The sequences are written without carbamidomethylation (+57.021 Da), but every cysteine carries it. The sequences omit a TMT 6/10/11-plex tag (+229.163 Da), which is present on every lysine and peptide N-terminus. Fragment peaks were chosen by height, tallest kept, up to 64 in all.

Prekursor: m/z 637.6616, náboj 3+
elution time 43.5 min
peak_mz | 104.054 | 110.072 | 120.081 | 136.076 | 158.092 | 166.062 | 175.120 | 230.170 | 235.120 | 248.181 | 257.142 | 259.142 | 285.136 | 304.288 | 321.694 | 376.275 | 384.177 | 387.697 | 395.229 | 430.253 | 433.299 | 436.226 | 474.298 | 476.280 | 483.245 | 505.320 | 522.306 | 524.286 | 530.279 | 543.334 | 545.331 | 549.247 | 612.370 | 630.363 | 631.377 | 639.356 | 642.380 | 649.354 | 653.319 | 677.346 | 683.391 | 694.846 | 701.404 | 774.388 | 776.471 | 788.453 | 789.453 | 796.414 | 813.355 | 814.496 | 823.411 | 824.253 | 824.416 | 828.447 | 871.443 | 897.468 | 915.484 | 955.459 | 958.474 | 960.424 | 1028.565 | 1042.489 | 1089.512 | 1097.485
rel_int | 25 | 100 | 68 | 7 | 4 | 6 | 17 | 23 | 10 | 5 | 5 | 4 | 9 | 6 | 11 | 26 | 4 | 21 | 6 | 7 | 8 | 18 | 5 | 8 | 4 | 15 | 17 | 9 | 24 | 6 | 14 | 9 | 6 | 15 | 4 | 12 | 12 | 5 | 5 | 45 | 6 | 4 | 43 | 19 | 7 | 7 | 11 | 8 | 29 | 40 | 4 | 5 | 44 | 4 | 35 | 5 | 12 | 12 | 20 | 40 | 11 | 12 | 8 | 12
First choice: EAISALHFCETFTR (prob. 0.99)
Mods: only the fixed ones
Formula: C82[13C]4H132N21[15N]O25S
Calculated mass: 1909.9559 Da
Precursor mass error: +3.7 ppm
Intensity explained: 46%
Cleavages seen: 10 of 13
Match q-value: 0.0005
Protein: Syntaxin-binding protein 5 (Stxbp5, Q9WU70)
Residues: 793-806
Protein's organism: Rattus norvegicus
Measured neutral mass: 1909.963 Da
Residues the ladder does not order: E1-A2, T11-T13
Annotated peaks: 110.07 [immonium H], 120.08 [immonium F], 701.40 [b5], 960.42 [y7], 814.50 [b6], 813.36 [y6], 230.17 [intact tag], 175.12 [y1], 630.36 [b4], 1097.49 [y8], 285.14 [int HF], 524.29 [y4], 549.25 [y8^2], 476.28 [b7^2], 430.25 [b2], 543.33 [b3], 683.39 [b5-H2O], 257.14 [int HF-CO], 653.32 [y5], 158.09 [y1-NH3], 259.14 [y2-NH3]
Probably mixed in: NGEFFMSPHDFVTR (3+), giving 522.31 [y4], 530.28 [b3], 677.35 [b4], 774.39 [y6], 824.42 [b5], 871.44 [y7], 955.46 [b6], 958.47 [y8], 1042.49 [b7], 1089.51 [y9]

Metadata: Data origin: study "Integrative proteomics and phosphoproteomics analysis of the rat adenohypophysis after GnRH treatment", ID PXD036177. Source species: Rattus norvegicus. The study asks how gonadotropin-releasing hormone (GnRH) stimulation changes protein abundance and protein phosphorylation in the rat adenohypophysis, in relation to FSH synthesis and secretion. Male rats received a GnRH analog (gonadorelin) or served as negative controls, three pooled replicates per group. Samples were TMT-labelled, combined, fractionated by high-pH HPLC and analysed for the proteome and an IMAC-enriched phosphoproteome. The sample: material: adenohypophysis; multiplexed conditions: negative control and GnRH (gonadorelin) treated. Cleavage enzyme: trypsin. Instrument: Q Exactive HF; fragmentation: HCD.